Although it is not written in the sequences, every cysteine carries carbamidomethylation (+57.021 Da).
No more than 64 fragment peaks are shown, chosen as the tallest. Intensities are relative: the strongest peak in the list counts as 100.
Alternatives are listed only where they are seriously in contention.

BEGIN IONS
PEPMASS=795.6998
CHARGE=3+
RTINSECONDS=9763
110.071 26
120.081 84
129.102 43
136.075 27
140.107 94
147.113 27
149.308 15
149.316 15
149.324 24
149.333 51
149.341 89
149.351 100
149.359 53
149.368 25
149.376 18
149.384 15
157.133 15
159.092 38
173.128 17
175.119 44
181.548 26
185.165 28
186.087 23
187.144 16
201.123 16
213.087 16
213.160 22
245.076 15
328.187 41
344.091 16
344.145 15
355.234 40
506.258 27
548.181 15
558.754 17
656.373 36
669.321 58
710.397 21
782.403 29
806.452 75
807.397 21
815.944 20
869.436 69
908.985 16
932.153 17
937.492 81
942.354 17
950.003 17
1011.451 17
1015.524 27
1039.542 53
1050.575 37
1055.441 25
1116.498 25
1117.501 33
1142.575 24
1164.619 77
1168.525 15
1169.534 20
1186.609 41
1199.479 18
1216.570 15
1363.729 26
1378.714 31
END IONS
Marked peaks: y1 (175.119); y4 (506.258); y5 (669.321); y6 (782.403); y7 (869.436); y9 (1039.542); y10 (1186.609); b2 (186.087); b11 (1199.479); imm. F (120.081); imm. Y (136.075)
What it could be:
* ANPDPN[Deamidated]CCLGVFGLSLYTTER: 0.75
* AN[Deamidated]PDPNCCLGVFGLSLYTTER: 0.05
* other: 0.20
Positional isomers that this scan does not fully resolve.
Measured neutral mass: 2384.078 Da

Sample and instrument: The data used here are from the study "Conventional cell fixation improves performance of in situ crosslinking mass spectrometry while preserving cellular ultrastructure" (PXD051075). The study's record names Escherichia coli and Homo sapiens. Proteins were proteolysed with trypsin. Spectra from Orbitrap Eclipse, fragmentation method HCD.